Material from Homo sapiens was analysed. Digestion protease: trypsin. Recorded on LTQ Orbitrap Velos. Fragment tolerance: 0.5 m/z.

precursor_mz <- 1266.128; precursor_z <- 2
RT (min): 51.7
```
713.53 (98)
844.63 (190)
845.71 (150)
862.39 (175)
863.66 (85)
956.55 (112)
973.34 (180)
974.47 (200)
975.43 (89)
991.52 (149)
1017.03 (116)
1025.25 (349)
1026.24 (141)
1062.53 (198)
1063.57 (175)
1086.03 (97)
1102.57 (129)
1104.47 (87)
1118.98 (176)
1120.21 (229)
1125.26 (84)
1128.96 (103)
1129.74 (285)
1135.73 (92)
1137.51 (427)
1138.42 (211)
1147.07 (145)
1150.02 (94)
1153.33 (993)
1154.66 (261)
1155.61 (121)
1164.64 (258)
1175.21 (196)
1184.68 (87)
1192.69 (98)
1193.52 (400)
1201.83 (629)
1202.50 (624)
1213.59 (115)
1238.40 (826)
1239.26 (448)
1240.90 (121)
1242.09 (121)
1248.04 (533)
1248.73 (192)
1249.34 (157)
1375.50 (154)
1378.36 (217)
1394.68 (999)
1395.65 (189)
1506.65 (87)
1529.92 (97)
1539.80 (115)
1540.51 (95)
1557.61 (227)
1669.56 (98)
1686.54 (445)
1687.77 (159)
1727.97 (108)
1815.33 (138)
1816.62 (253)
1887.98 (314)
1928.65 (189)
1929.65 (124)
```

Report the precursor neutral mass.
The neutral mass is 2530.241 Da, from (m/z − 1.00728) × 2.

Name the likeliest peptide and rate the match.
#1 SRAEAESMYQIKYEELQSLAGK	99%

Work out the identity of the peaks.
862.39 b8, 974.47 y9, 975.43 y9 isotope, 1025.25 b9, 1026.24 b9 isotope, 1125.26 a10, 1137.51 y10, 1138.42 y10 isotope, 1153.33 b10, 1164.64 b20(2+), 1249.34 b11-NH3, 1394.68 b12, 1395.65 b12 isotope, 1506.65 y13, 1540.51 b13-NH3, 1557.61 b13, 1669.56 b14-NH3 or y14, 1686.54 b14, 1887.98 y16, 1928.65 b16, 1929.65 b16 isotope

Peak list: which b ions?
b8, b9, b10, b12, b13, b14, b16 and b20.